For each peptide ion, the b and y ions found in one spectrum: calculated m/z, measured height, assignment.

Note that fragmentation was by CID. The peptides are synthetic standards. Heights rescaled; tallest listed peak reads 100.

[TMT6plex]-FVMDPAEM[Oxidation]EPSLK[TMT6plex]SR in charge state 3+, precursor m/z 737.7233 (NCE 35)
377.239	7	b1
458.793	40	y6++
476.307	6	b2
523.314	3	y7++
596.831	12	y8++
607.348	4	b3
619.409	1	y3
661.353	2	y9++
696.871	3	y10++
722.374	100	b4
745.398	36	y11++
802.911	3	y12++
819.427	4	b5
868.431	4	y13++
890.464	4	b6
916.578	19	y6
917.966	12	y14++
975.509	1	b13++
1019.026	3	b14++
1019.507	13	b7
1045.620	2	y7
1295.585	4	b9
1321.698	1	y9

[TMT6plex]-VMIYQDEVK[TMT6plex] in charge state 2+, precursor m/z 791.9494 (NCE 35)
329.239	29	b1
376.276	51	y1
460.279	51	b2
475.344	34	y2
562.313	2	y7++
573.363	45	b3
604.387	91	y3
719.414	25	y4
736.427	27	b4
847.472	19	y5
864.485	18	b5
979.512	100	b6
1010.536	81	y6
1108.555	31	b7
1123.620	36	y7
1207.623	30	b8
1254.660	71	y8

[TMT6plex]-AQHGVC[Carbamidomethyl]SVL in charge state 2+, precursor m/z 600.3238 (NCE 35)
312.177	17	b4++
361.711	28	b5++
429.266	8	b2
441.726	100	b6++
478.233	11	y4
485.242	64	b7++
534.777	53	b8++
566.325	22	b3
577.301	6	y5
623.346	6	b4
722.415	44	b5
771.382	6	y7
882.445	6	b6

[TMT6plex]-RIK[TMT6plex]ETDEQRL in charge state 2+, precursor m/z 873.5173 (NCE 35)
386.271	3	b1
416.262	38	y3
545.304	64	y4
601.369	20	b6++
660.331	2	y5
665.890	3	b7++
729.919	3	b8++
761.379	20	y6
807.970	80	b9++
856.613	44	b3
985.656	17	b4
1201.730	100	b6
1247.679	3	y8
1330.773	24	b7
1360.763	5	y9
1458.832	2	b8

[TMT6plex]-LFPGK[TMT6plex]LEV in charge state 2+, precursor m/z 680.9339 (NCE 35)
343.254	46	b1
436.276	4	y6++
490.323	57	b2
501.331	22	b5++
509.810	6	y7++
557.873	24	b6++
587.375	1	b3
622.394	97	b7++
644.397	1	b4
717.471	3	y4
774.492	6	y5
871.545	100	y6
1001.655	1	b5
1018.613	52	y7

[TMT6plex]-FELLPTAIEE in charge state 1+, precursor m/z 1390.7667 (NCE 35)
506.281	27	b2
619.365	45	b3
659.325	5	y6
732.449	100	b4
829.502	5	b5
930.550	13	b6
1001.587	30	b7
1114.671	35	b8
1243.714	29	b9

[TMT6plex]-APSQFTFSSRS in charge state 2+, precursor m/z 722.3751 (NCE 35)
301.207	33	b1
349.183	2	y3
398.260	1	b2
436.215	3	y4
485.292	3	b3
572.275	2	y10++
583.283	6	y5
613.351	14	b4
669.854	44	b10++
684.331	8	y6
760.419	11	b5
831.400	8	y7
861.467	13	b6
959.458	4	y8
1008.535	11	b7
1046.490	4	y9
1095.567	6	b8
1143.543	100	y10
1182.599	3	b9

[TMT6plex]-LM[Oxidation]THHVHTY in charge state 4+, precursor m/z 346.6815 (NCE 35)
182.081	7	y1
283.129	4	y2
289.157	1	b5+++
322.179	4	b6+++
328.661	2	y5++
367.866	5	b7+++
397.191	2	y6++
401.548	100	b8+++
447.714	7	y7++
551.295	1	b7++

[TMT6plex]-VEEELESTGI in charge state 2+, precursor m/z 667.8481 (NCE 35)
290.171	12	y3
377.203	47	y4
458.281	12	b2
506.246	24	y5
587.324	24	b3
619.330	29	y6
716.366	18	b4
748.372	18	y7
829.450	41	b5
877.415	12	y8
958.493	100	b6
1045.525	41	b7
1146.573	12	b8
1203.594	18	b9

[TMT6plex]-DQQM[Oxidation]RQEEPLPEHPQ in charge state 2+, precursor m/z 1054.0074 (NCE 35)
345.197	11	b1
381.188	4	y3
473.256	1	b2
601.314	2	b3
607.283	29	y5
645.801	1	b8++
694.327	1	b9++
720.367	2	y6
748.350	1	b4
750.869	6	b10++
753.854	1	y12++
799.396	2	b11++
817.420	30	y7
863.917	23	b12++
881.912	17	y14++
904.451	2	b5
932.446	100	b13++
946.463	7	y8
980.973	10	b14++
1032.509	2	b6
1075.505	2	y9
1161.552	13	b7
1203.564	1	y10
1290.595	26	b8
1359.665	3	y11
1500.731	25	b10
1506.701	1	y12
1726.827	8	b12
1762.818	3	y14
1863.886	6	b13

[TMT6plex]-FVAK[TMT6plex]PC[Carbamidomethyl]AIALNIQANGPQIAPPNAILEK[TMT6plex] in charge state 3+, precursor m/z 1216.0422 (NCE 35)
376.276	2	y1
377.239	1	b1
452.805	1	b4++
476.307	2	b2
505.318	2	y2
547.344	2	b3
555.840	7	y8++
581.346	1	b6++
616.865	4	b7++
618.402	6	y3
673.407	8	b8++
708.926	12	b9++
731.486	2	y4
760.456	4	y12++
765.468	13	b10++
802.524	2	y5
822.489	33	b11++
879.031	17	b12++
904.602	16	b4
916.567	3	y6
943.060	30	b13++
978.579	30	b14++
1013.619	8	y7
1064.111	15	b16++
1110.672	100	y8
1112.637	7	b17++
1161.685	2	b6
1176.667	8	b18++
1181.709	38	y9
1232.723	5	b7
1268.727	37	b20++
1294.793	6	y10
1345.807	9	b8
1371.762	1	y24++
1416.844	6	b9
1422.852	1	y11
1519.905	11	y12
1529.928	8	b10
1576.926	25	y13
1635.926	3	b27++
1643.971	5	b11
1690.969	1	y14
1757.055	7	b12
1885.113	5	b13
1956.151	7	b14

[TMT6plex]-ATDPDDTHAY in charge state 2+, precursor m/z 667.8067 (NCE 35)
253.118	1	y2
301.207	2	b1
390.177	7	y3
402.255	1	b2
491.225	19	y4
517.282	86	b3
541.751	74	b8++
577.270	100	b9++
606.252	8	y5
614.335	7	b4
729.362	14	b5
818.332	48	y7
844.389	41	b6
945.436	29	b7
1082.495	2	b8

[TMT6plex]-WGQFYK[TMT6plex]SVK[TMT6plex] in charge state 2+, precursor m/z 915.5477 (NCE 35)
376.276	83	y1
416.250	37	b1
460.321	23	y4++
473.271	46	b2
475.344	40	y2
541.852	3	y5++
562.376	43	y3
601.330	43	b3
615.387	3	y6++
634.863	23	b6++
678.379	60	b7++
679.416	21	y7++
707.927	82	y8++
727.913	48	b8++
748.398	49	b4
919.634	29	y4
1082.697	57	y5
1229.766	44	y6
1268.719	39	b6
1355.751	31	b7
1357.824	31	y7
1414.846	100	y8
1454.820	92	b8

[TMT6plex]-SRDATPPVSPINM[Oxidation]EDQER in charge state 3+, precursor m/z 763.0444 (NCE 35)
294.669	22	b3++
380.711	22	b5++
432.220	67	y3
477.764	33	b7++
527.298	67	b8++
547.247	22	y4
570.814	100	b9++
574.256	56	y9++
617.772	22	y10++
619.341	11	b10++
676.290	56	y5
715.833	22	y12++
732.904	56	b12++
823.325	11	y6
870.943	22	b14++
928.456	78	b15++
937.368	33	y7
1053.589	33	b8
1057.007	22	b17++
1140.621	33	b9
1147.505	33	y9
1234.537	22	y10